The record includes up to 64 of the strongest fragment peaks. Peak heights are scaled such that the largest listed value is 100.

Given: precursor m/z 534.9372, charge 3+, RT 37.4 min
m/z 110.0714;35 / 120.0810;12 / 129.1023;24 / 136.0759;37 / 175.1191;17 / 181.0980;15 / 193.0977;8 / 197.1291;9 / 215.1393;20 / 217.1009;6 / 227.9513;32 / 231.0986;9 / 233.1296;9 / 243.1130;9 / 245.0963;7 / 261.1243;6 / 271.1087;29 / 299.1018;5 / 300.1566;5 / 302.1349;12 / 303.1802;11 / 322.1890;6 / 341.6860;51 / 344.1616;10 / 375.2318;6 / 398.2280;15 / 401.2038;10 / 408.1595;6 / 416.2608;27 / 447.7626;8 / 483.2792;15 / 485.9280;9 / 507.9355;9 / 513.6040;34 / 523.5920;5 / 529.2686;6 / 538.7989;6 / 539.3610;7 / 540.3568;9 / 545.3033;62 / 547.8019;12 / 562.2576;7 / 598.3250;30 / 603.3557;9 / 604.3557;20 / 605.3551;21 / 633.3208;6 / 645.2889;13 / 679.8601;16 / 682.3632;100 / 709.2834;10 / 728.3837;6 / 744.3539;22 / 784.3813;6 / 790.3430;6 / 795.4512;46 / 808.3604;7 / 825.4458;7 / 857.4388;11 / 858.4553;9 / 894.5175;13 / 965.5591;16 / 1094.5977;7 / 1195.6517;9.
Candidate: M(ox)PYTEAVIHEIQR
Estimated probability: 0.99
PTMs: oxidation on M1
Formula: C70H111N19O22S
Calculated mass: 1601.7872 Da
Precursor mass error: +1.6 ppm
Bonds covered: 12 of 12
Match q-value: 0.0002
Measured neutral mass: 1601.790 Da
Order not fixed by the main ion series: none
Peak identities: {"110.0714": "Imm-H", "136.0759": "Imm-Y", "175.1191": "y1+", "181.0980": "b2-CH4SO+", "217.1009": "a2+", "231.0986": "internal-TE", "233.1296": "internal-PY-CO", "245.0963": "b2+", "261.1243": "internal-PY", "300.1566": "internal-EAV", "302.1349": "internal-TEA", "303.1802": "y2+", "341.6860": "y5++", "344.1616": "b3-CH4SO+", "398.2280": "y6++", "401.2038": "internal-TEAV", "408.1595": "b3+", "416.2608": "y3+", "447.7626": "y7++", "483.2792": "y8++", "485.9280": "y12+++", "513.6040": "p-CH4SO+++", "529.2686": "p-NH3+++", "538.7989": "y9-H2O++", "545.3033": "y4+", "547.8019": "y9++", "598.3250": "y10++", "645.2889": "b6-CH4SO+", "679.8601": "y11++", "682.3632": "y5+", "709.2834": "b6+", "728.3837": "y12++", "744.3539": "b7-CH4SO+", "790.3430": "b7-H2O+", "795.4512": "y6+", "808.3604": "b7+", "857.4388": "b8-CH4SO+", "894.5175": "y7+", "965.5591": "y8+", "1094.5977": "y9+", "1195.6517": "y10+"}

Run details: Organisms in this study: Mus musculus and Heterocephalus glaber. Tissue homogenized in RIPA, SDS-PAGE, gel bands (22-65 kDa) excised, reduced, alkylated, trypsin digested, StageTip cleanup; nanoLC C18 on Orbitrap Exploris 480 with FAIMS (-40/-60 V), DDA top 12. Experimental condition: extract: in-gel tryptic digest. Digestion: trypsin. The instrument was Orbitrap Exploris 480, and the fragmentation method was HCD.